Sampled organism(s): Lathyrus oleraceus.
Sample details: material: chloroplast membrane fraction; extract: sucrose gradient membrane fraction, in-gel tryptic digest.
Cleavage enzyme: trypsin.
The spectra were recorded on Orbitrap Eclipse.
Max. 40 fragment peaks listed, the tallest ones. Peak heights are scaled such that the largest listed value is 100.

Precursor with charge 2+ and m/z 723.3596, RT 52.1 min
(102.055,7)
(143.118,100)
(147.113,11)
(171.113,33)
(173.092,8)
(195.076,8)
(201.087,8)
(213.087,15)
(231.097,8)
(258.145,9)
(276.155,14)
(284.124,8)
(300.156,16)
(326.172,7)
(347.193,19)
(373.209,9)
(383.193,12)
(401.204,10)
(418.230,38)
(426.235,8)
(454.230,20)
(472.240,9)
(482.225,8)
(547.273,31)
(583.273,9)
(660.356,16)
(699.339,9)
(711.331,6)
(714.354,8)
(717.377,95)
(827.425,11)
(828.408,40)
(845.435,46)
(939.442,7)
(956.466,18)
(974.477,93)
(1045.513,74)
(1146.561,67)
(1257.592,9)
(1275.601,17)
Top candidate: GLETAEQGLEAAEK [almost certain]
Formula: C60H100N16O25
Mass error: +0.1 ppm
Bond coverage: 12 of 13
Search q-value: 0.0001
Source protein: Synechocystis YCF37 (KIW84_024807, A0A9D5BD31)
Location: 105-118
Interpreted peaks:
| m/z | ion |
|---|---|
| 102.055 | imm(E) |
| 143.118 | a2+ |
| 147.113 | y1+ |
| 171.113 | b2+ |
| 173.092 | int(TA) |
| 201.087 | int(AE) |
| 213.087 | int(ET-H2O) |
| 231.097 | int(ET) |
| 258.145 | y2-H2O+ |
| 276.155 | y2+ |
| 300.156 | b3+ |
| 347.193 | y3+ |
| 373.209 | a4+ |
| 383.193 | b4-H2O+ |
| 401.204 | b4+ |
| 418.230 | y4+ |
| 454.230 | b5-H2O+ |
| 472.240 | b5+ |
| 547.273 | y5+ |
| 583.273 | b6-H2O+ |
| 660.356 | y6+ |
| 711.331 | b7-H2O+ |
| 714.354 | p-H2O++ |
| 717.377 | y7+ |
| 827.425 | y8-H2O+ |
| 828.408 | y8-NH3+ |
| 845.435 | y8+ |
| 956.466 | y9-H2O+ |
| 974.477 | y9+ |
| 1045.513 | y10+ |
| 1146.561 | y11+ |
| 1257.592 | y12-H2O+ |
| 1275.601 | y12+ |